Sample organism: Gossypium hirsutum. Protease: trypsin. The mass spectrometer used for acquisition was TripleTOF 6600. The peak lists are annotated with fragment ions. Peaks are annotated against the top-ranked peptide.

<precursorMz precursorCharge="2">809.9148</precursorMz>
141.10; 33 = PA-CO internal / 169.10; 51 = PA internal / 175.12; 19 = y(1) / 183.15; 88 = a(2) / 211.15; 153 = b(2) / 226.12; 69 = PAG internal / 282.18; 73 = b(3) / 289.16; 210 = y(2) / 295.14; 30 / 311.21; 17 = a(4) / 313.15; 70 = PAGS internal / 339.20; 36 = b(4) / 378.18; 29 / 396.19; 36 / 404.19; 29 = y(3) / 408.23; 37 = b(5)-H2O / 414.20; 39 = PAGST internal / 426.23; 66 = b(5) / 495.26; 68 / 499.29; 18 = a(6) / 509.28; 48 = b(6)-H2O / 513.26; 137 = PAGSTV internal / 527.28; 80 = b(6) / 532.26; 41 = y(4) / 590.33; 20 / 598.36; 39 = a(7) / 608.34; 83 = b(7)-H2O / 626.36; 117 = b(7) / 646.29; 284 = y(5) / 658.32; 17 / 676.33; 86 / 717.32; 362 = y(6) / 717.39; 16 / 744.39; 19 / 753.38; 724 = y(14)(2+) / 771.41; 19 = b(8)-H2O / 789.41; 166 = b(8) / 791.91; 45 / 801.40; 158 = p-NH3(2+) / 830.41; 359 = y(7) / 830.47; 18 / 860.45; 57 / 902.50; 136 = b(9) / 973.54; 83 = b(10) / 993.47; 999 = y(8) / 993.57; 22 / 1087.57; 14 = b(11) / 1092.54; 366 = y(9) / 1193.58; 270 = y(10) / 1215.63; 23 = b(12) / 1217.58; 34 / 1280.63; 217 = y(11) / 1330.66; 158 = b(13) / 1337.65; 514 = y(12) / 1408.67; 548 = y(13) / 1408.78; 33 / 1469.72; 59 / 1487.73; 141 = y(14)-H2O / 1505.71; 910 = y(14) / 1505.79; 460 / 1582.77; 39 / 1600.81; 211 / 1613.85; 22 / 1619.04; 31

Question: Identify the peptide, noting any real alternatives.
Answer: IPAGSTVYLANQDNR
ID confidence: 99%